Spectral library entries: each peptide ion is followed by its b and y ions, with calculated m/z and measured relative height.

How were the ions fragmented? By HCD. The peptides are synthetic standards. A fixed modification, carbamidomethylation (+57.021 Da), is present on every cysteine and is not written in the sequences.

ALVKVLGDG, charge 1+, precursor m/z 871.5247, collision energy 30
185.128 27 b2+
284.197 36 b3+
412.292 29 b4+
460.240 4 y5+
511.360 100 b5+
588.335 29 y6+
624.444 55 b6+
681.466 11 b7+
687.404 9 y7+
796.493 13 b8+

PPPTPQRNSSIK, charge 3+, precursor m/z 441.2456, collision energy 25
147.113 7 y1+
195.113 6 b2+
260.197 1 y2+
465.262 10 y8++
515.786 4 y9++
531.770 8 b10++
564.312 81 y10++
588.312 11 b11++
612.838 100 y11++
929.516 4 y8+

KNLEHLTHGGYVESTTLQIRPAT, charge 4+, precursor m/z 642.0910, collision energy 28
120.066 10 y1+
288.155 15 y3+
343.203 6 y6++
399.745 8 y7++
444.257 35 y4+
450.269 4 y8++
485.272 2 b4+
487.264 2 b8++
493.584 16 b13+++
522.595 5 b14+++
557.341 71 y5+
622.331 7 b5+
625.817 20 b11++
675.352 28 b12++
685.399 100 y6+
735.415 4 b6+
739.873 45 b13++
760.069 23 b20+++
783.389 23 b14++
798.483 32 y7+
833.913 16 b15++
836.462 3 b7+
884.437 31 b16++
899.531 16 y8+
940.979 7 b17++
1005.008 4 b18++

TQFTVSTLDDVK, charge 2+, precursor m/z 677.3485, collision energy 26
147.113 3 y1+
230.114 100 b2+
246.181 6 y2+
361.208 3 y3+
377.182 17 b3+
476.235 5 y4+
478.230 6 b4+
562.795 1 y10++
577.298 3 b5+
589.319 4 y5+
626.825 1 y11++
690.367 8 y6+
777.399 39 y7+
876.467 20 y8+
977.515 32 y9+
1124.583 70 y10+